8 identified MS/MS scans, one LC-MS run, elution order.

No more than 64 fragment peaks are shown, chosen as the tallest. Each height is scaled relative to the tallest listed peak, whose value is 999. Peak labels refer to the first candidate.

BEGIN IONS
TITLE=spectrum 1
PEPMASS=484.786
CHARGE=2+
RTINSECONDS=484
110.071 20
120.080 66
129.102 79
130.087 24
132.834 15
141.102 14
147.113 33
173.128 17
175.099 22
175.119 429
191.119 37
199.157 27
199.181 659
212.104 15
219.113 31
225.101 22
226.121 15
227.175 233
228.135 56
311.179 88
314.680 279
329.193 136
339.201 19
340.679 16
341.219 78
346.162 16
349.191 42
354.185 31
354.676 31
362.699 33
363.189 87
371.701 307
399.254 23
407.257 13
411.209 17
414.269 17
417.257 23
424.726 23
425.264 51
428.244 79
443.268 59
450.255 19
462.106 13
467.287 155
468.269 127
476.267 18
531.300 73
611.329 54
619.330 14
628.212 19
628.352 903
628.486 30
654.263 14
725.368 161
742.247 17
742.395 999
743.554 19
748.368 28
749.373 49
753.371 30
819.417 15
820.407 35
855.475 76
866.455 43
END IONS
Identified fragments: 175.119: y1, 417.257: y3, 531.300: y4, 628.352: y5, 314.680: y5^2+, 742.395: y6, 371.701: y6^2+, 855.475: y7, 428.244: y7^2+, 227.175: b2, 341.219: b3, 611.329: y5-NH3, 725.368: y6-NH3, 363.189: y6-NH3^2+, 199.181: a2, 476.267: parent-NH3^2+, 212.104: int(NP), 228.135: int(IN)
ID: LINPNNKR
P(correct): 0.99
Precursor neutral mass: 967.557 Da

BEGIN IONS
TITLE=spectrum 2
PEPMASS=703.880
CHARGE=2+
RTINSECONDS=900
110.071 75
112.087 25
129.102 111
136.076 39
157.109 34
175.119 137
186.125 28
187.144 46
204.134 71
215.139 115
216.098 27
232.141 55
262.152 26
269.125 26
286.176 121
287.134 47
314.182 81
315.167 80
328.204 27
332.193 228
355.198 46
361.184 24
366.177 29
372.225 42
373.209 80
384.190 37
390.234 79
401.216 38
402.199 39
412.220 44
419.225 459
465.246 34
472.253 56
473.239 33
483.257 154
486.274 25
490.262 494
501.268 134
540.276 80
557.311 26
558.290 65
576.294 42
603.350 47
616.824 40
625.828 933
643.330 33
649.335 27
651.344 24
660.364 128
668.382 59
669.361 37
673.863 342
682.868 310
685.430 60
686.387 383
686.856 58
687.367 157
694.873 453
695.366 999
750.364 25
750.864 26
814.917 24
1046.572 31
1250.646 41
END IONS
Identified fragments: 175.119: y1, 232.141: y2, 361.184: y3, 660.364: y10^2+, 649.335: b5, 1046.572: b8, 616.824: b10^2+, 157.109: y1-H2O, 694.873: parent-H2O^2+, 695.366: parent-NH3^2+, 112.087: R-NH3 immonium, 136.076: Y immonium
ID: SYIRELQREGR
P(correct): 0.99
Precursor neutral mass: 1405.745 Da

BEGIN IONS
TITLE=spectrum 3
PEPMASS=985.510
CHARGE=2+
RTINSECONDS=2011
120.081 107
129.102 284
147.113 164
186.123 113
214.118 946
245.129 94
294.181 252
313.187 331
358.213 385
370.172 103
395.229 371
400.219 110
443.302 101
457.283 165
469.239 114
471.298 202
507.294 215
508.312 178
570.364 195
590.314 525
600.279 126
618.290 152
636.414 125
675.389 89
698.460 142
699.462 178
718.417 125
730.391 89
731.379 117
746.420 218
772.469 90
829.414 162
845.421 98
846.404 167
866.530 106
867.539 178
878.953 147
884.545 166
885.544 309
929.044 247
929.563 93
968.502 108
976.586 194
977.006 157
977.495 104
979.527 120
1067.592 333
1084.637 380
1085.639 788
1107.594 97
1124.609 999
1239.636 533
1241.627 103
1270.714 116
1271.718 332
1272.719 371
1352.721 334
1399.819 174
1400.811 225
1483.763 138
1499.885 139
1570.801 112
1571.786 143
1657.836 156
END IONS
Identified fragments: 147.113: y1, 294.181: y2, 395.229: y3, 508.312: y4, 636.414: y5, 1067.592: y9, 1124.609: y10, 1239.636: y11, 1352.721: y12, 1483.763: y13, 1570.801: y14, 1657.836: y15, 829.414: y15^2+, 878.953: y16^2+, 214.118: b2, 313.187: b3, 400.219: b4, 618.290: b6, 731.379: b7, 846.404: b8, 129.102: y1-H2O, 469.239: b5-H2O, 600.279: b6-H2O, 186.123: a2, 120.081: F immonium
ID: VNVSSMLDGPGNYKITFK
P(correct): 0.99
Precursor neutral mass: 1969.005 Da
Looks chimeric with: IPFIVKWPGVIKPGTTSK (2+), giving 358.213: b3, 471.298: b4, 570.364: b5, 590.314: y6, 698.460: b6, 884.545: b7, 1084.637: y11, 1270.714: y12

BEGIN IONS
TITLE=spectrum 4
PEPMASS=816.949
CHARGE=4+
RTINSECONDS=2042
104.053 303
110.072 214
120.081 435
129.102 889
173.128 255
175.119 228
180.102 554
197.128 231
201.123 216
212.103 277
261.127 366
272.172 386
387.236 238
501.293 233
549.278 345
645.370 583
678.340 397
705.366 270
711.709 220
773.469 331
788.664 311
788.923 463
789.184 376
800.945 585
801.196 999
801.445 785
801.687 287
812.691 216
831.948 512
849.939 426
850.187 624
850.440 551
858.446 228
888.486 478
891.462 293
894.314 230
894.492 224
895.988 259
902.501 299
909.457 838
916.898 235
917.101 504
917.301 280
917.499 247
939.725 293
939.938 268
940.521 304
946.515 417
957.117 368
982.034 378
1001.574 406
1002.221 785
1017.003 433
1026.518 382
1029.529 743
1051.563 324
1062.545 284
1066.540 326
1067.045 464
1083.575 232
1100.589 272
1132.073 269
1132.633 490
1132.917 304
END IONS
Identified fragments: 175.119: y1, 645.370: y6, 773.469: y7, 387.236: y7^2+, 888.486: y8, 1001.574: y9, 501.293: y9^2+, 831.948: y15^2+, 895.988: y16^2+, 946.515: y17^2+, 982.034: y18^2+, 1002.221: y28^3+, 261.127: b2, 902.501: b8, 1026.518: b19^2+, 197.128: b2-CH4SO, 800.945: parent-CH4SO^4+, 812.691: parent-NH3^4+, 104.053: M immonium, 801.196: parent-CH4SO^4+ isotope, 801.445: parent-CH4SO^4+ 2nd isotope
ID: IM(ox)GEITKITEGIATKGNYDLVLDKSAQALR
P(correct): 0.90
Precursor neutral mass: 3263.767 Da

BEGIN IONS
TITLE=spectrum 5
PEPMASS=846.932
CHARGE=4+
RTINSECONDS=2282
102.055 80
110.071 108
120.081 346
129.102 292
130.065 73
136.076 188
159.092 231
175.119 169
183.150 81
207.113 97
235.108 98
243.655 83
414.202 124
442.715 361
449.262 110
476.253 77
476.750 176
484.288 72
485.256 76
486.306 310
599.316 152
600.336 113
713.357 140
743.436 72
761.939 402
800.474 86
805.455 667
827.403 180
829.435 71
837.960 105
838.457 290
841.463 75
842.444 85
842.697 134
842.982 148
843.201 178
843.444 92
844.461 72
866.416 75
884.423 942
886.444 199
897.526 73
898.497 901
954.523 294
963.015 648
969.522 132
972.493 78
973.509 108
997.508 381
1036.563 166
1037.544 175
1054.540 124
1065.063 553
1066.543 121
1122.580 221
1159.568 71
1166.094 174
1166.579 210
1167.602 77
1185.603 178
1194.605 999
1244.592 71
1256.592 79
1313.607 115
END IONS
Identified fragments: 175.119: y1, 486.306: y4, 243.655: y4^2+, 743.436: y7, 800.474: y8, 897.526: y9, 449.262: y9^2+, 761.939: y15^2+, 805.455: y16^2+, 898.497: y17^2+, 963.015: y18^2+, 1036.563: y19^2+, 1065.063: y20^2+, 1122.580: y21^2+, 1166.094: y22^2+, 1194.605: y23^2+, 484.288: b4, 599.316: b5, 713.357: b7, 827.403: b8, 414.202: b8^2+, 884.423: b9, 442.715: b9^2+, 997.508: b10, 1054.540: b11, 1256.592: b13, 1313.607: b14, 1244.592: b24^2+, 1066.543: y11-NH3, 1185.603: y23-H2O^2+, 866.416: b9-H2O, 102.055: E immonium, 120.081: F immonium, 159.092: W immonium
ID: LRVDDGGNGIGSDGFEWSGLRLEGPGGTVPLTR
P(correct): 0.99
Precursor neutral mass: 3383.699 Da

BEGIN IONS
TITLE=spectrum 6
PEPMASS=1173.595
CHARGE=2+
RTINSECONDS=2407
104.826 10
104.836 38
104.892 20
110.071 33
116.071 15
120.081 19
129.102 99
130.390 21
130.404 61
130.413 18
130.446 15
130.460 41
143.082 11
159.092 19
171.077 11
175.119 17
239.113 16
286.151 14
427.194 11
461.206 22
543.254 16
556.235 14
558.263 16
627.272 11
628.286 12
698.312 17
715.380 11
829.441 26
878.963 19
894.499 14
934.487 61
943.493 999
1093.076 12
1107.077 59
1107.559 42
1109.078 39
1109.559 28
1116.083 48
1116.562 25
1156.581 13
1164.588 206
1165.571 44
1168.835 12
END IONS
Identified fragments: 461.206: y4, 1109.078: y18^2+, 286.151: b2, 543.254: b4, 715.380: b11^2+, 829.441: b13^2+, 943.493: b15^2+, 1107.077: b18^2+, 934.487: b15-H2O^2+, 1164.588: parent-H2O^2+
ID: ERQEYILNNLRVELDPVMD
P(correct): 0.90
Precursor neutral mass: 2345.175 Da

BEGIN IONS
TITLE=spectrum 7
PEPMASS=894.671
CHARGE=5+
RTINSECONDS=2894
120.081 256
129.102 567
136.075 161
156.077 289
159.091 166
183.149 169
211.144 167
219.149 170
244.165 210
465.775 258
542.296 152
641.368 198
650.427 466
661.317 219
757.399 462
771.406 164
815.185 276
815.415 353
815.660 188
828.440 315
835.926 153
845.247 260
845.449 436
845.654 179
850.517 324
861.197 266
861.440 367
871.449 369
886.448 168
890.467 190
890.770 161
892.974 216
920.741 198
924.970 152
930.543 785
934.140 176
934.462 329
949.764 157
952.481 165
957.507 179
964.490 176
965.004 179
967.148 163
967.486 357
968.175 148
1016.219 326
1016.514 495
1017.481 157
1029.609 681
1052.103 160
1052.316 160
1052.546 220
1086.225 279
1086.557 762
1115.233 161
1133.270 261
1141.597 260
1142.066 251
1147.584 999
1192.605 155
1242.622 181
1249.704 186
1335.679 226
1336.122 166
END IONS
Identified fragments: 757.399: y6, 828.440: y7, 771.406: y13^2+, 835.926: y14^2+, 871.449: y15^2+, 964.490: y16^2+, 1242.622: y21^2+, 934.140: y24^3+, 967.148: y25^3+, 1086.225: y28^3+, 1115.233: y29^3+, 1147.584: y30^3+, 845.449: y38^5+, 930.543: b9, 465.775: b9^2+, 1029.609: b10, 219.149: a2, 542.296: int(PSPLF), 641.368: int(PSPLFV), 120.081: F immonium, 159.091: W immonium, 845.654: y38^5+ isotope, 967.486: y25^3+ isotope, 1086.557: y28^3+ isotope
ID: VFKVQISGAVPSPLFVMGKTTPEQWAEQLENTKAPWGEIR
P(correct): 0.90
Precursor neutral mass: 4468.319 Da

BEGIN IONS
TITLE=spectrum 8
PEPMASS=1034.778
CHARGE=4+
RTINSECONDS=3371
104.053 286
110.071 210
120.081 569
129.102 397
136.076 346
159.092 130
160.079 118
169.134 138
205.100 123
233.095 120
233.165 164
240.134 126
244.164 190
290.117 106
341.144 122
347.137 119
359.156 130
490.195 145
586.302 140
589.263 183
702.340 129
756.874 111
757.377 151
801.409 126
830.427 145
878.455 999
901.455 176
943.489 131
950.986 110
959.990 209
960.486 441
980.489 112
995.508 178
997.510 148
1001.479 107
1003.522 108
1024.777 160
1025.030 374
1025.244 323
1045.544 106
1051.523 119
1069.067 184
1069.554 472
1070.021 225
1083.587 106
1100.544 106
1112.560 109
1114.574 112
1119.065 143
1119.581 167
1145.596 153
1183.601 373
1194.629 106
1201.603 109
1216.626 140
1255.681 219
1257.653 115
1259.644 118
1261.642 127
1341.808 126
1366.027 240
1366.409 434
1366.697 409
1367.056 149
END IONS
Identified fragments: 244.164: y2, 1045.544: y9, 1255.681: y11, 878.455: y17^2+, 959.990: y18^2+, 995.508: y19^2+, 997.510: y28^3+, 1069.554: y30^3+, 1112.560: y31^3+, 1145.596: y32^3+, 233.095: b2, 290.117: b3, 490.195: b5, 589.263: b6, 702.340: b7, 801.409: b8, 901.455: b17^2+, 950.986: b18^2+, 129.102: y1-H2O, 1216.626: y23-H2O^2+, 756.874: b14-H2O^2+, 757.377: b14-NH3^2+, 1100.544: b21-H2O^2+, 1259.644: b24-NH3^2+, 1366.697: b27-H2O^2+, 205.100: a2, 347.137: int(GASM), 359.156: int(TGAE), 104.053: M immonium, 110.071: H immonium, 120.081: F immonium, 136.076: Y immonium, 960.486: y18^2+ isotope
ID: MTGAEVLVECLVREGVDVVFAYPGGASMPIHQALSHQPK
P(correct): 0.90
Precursor neutral mass: 4135.083 Da

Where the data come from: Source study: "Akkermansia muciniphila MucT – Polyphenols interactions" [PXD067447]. The sample was sourced from Akkermansia muciniphila ATCC BAA-835. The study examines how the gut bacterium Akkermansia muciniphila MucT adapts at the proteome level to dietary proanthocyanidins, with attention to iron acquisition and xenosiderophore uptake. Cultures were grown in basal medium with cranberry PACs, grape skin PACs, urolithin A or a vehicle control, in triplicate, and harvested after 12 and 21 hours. The sample: strain: MucT (ATCC BAA-835); material: cells; medium: basal medium; treatment: vehicle control; time: 21 h. Proteolysis: trypsin. Which instrument and fragmentation? Orbitrap Exploris 480 and HCD.